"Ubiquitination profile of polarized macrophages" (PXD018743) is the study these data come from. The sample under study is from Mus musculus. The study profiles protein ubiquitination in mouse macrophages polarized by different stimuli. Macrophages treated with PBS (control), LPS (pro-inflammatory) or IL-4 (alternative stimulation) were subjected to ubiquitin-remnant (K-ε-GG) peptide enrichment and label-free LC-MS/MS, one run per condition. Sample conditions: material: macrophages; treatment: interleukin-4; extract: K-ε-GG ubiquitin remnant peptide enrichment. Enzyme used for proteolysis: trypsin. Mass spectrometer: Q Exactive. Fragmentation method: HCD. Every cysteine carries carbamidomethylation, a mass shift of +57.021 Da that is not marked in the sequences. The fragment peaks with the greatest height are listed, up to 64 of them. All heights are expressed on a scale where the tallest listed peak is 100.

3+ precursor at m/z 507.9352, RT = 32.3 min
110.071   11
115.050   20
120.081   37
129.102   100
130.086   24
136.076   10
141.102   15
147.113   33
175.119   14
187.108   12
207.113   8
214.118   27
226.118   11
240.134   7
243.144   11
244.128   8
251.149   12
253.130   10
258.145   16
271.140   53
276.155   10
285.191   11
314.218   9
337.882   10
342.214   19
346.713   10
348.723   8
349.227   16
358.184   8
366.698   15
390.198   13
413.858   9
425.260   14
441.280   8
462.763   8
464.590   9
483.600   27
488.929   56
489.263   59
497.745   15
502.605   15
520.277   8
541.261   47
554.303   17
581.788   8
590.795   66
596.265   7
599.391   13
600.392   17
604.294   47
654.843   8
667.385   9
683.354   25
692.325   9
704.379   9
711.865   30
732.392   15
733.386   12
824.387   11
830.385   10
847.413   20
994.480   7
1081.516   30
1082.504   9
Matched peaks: 129.10 [y1-H2O], 590.80 [y10++], 489.26 [y4], 604.29 [y5], 541.26 [y9++], 120.08 [imm F], 147.11 [y1], 711.87 [y11++], 1081.52 [y9], 214.12 [internal VN], 130.09 [y1-NH3], 847.41 [y7], 342.21 [b2], 258.15 [y2-H2O], 366.70 [y6++], 732.39 [y6], 497.75 [y8++], 390.20 [y3], 187.11 [internal VS], 276.16 [y2], 830.39 [y7-NH3], 314.22 [a2], 244.13 [internal DK], 358.18 [y6-NH3++], 581.79 [y10-H2O++], 441.28 [b3], 994.48 [y8]
Candidate: VK(+114.04)VSFDKDVNEK [secure, 99%]
PTMs: a diglycine remnant of ubiquitin on K2; Molecular formula: C66H108N18O23; Precursor mass error: +0.2 ppm; Explained intensity: 57%; Bonds covered: 11 of 11; Species: Mus musculus; Order taken from the database: none